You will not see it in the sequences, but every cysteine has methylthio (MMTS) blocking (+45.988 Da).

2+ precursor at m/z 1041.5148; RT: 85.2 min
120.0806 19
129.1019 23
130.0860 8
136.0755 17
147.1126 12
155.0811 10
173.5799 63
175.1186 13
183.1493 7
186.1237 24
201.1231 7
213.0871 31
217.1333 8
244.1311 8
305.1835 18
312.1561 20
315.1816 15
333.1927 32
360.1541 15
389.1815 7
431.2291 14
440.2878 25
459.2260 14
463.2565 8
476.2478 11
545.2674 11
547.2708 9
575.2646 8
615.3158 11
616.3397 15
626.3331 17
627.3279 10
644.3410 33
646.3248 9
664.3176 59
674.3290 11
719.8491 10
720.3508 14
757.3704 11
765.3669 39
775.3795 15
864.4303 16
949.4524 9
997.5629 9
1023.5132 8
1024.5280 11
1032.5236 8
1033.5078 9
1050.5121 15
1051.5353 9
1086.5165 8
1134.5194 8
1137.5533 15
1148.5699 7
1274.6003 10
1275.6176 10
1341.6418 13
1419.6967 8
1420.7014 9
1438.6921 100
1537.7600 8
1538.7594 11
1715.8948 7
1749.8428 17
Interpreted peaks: y1 +K at 147.11, y3 +SA at 305.18, y6 +PCI at 664.32, y7 +T at 765.37, y8 +V at 864.43, y9 +W at 1050.51, y10 +S at 1137.55, y12 +GF at 1341.64, y13 +P at 1438.69, y13^2 at 719.85, y14 +V at 1537.76, y16 +PD at 1749.84, b2 +GK at 186.12, b3 +F at 333.19, b5 +PD at 545.27, b6 +V at 644.34, b10 at 1032.52, y1-H2O at 129.10, y1-NH3 at 130.09, y2-NH3 at 201.12, y13-H2O at 1420.70, b3-H2O at 315.18, b6-H2O at 626.33, int(PG) at 155.08, int(PD) at 213.09, int(PDV) at 312.16, int(FPD) at 360.15, int(PGFS) at 389.18, int(FPDV) at 459.23, int(PGFSW) at 575.26, int(PGFSWV) at 674.33, immonium F at 120.08, y13^2 M+1 at 720.35, y14 M+1 at 1538.76
Sequence: GKFPDVPGFSWVTPCISAK, almost certain, 99%
PTMs: only the fixed ones
Precursor mass error: +1.7 ppm
Backbone bonds with an ion: 12 of 18
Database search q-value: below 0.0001
Protein's organism: Mus musculus
Residues whose order the peaks leave open: G1-K2, P4-D5, G8-F9, P14-I16, S17-A18

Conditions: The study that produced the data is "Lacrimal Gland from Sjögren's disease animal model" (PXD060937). Taxon: Mus musculus. Protease: trypsin. Setup: Orbitrap Fusion ETD, HCD.